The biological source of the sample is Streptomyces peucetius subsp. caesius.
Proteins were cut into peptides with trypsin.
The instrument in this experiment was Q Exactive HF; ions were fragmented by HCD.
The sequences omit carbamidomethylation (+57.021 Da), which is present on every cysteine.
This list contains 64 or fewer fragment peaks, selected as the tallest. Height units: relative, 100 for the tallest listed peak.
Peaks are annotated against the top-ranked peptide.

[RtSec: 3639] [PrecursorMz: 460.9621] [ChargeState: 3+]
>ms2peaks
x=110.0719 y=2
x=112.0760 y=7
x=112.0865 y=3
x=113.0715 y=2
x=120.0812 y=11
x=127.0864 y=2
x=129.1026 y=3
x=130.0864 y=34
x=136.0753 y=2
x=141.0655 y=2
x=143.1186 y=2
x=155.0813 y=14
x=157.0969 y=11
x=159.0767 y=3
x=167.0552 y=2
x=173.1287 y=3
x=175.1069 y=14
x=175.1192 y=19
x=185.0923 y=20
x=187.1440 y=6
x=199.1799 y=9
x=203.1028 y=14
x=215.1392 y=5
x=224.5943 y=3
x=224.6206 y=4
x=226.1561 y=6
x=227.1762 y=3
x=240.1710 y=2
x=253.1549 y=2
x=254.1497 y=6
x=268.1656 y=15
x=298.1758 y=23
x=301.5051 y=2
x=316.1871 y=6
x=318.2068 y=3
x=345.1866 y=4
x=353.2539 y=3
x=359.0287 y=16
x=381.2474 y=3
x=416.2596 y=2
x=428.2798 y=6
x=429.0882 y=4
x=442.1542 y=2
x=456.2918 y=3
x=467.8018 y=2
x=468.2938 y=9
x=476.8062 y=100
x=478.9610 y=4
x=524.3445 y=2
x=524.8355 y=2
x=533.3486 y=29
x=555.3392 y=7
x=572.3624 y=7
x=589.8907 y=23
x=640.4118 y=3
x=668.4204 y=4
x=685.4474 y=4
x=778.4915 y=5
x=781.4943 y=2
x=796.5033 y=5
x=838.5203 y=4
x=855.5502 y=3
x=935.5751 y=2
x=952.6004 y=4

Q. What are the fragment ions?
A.
| m/z | ion |
|---|---|
| 112.0865 | immonium R-NH3 |
| 127.0864 | int PG-CO |
| 155.0813 | int PG |
| 175.1069 | a2 |
| 175.1192 | y1 |
| 185.0923 | b2-H2O |
| 187.1440 | int TL-CO |
| 199.1799 | int LL-CO |
| 203.1028 | b2 |
| 215.1392 | int TL |
| 227.1762 | int LL |
| 268.1656 | int LPG |
| 298.1758 | b3-H2O |
| 316.1871 | b3 |
| 381.2474 | int LLPG |
| 428.2798 | y8 2+ |
| 468.2938 | y9-NH3 2+ |
| 476.8062 | y9 2+ |
| 524.8355 | y10-NH3 2+ |
| 533.3486 | y10 2+ |
| 555.3392 | y5-NH3 |
| 572.3624 | y5 |
| 589.8907 | y11 2+ |
| 640.4118 | y12 2+ |
| 668.4204 | y6-NH3 |
| 685.4474 | y6 |
| 838.5203 | y8-NH3 |
| 855.5502 | y8 |
| 935.5751 | y9-NH3 |
| 952.6004 | y9 |

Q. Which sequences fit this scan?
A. TTLLPGLLGALRR
Chance of being right: 0.99
Other candidates: none in contention

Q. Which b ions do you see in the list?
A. b2 and b3.

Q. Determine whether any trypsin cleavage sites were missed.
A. 1, after R12.

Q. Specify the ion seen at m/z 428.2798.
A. The ion at m/z 428.2798 is y8 2+, corresponding to the last 8 residues (GLLGALRR), charge 2+.

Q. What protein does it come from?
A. Phenylalanine--tRNA ligase beta subunit (pheT, A0ABY6I5A8), residues 562 to 574.